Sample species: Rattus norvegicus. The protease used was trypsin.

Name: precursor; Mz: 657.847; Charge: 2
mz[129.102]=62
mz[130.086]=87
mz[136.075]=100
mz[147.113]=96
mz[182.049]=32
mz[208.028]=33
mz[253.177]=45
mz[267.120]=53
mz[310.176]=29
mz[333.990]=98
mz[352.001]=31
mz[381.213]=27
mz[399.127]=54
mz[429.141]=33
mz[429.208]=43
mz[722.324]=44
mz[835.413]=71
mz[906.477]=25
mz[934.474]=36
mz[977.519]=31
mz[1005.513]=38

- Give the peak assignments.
  y1 +K (147.113); y2 +Y (310.176); y3 +A (381.213); b5 (722.324); b6 +L (835.413); b7 +V (934.474); b8 +A (1005.513); y1-H2O (129.102); y1-NH3 (130.086); a8 (977.519); Y immonium (136.075)

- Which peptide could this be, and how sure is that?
  C[Carbamidomethyl]RELYLVAYK - very high